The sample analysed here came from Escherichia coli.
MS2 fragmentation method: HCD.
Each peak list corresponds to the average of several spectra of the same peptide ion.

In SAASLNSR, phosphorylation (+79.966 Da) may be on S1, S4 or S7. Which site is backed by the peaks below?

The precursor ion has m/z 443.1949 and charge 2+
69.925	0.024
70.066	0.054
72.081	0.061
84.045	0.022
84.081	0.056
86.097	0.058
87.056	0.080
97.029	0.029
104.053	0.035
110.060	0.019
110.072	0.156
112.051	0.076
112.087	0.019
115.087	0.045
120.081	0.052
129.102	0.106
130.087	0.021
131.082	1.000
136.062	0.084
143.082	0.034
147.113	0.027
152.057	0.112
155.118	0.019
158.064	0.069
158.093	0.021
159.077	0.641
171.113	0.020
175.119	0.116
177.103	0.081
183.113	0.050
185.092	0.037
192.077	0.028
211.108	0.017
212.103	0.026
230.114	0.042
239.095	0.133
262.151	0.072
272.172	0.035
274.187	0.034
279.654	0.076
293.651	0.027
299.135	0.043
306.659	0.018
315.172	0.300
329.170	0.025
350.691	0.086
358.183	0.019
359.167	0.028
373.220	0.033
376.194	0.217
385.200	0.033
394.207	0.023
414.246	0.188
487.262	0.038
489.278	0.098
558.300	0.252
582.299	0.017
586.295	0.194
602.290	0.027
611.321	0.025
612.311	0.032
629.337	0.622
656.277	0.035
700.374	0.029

The modification is located at S4, i.e. SAAS[Phospho]LNSR. Evidence: b2 at 159.077, b3 at 230.114 and y5 at 656.277. Fits S4. Does not fit S1. Localization to S4 is in line with y2 at 262.151, y3 at 376.194 and y4 at 489.278; localization to S7 is not.

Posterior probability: 99%
Matched peaks:
Imm-L/I 86.097
Imm-N 87.056
Imm-R-NH3 112.087
AA-CO internal 115.087
a2 131.082
AA internal 143.082
y1-NH3 158.093
b2 159.077
y1 175.119
b3-H2O 212.103
b3 230.114
y2 262.151
y5-H3PO4^2 279.654
b4-H3PO4 299.135
y6-H3PO4^2 315.172
y7-H3PO4^2 350.691
y3-H2O 358.183
y3-NH3 359.167
y3 376.194
prec-H3PO4^2 394.207
y4 489.278
y5-H3PO4 558.300
y6-H3PO4 629.337
y5 656.277
y7-H3PO4 700.374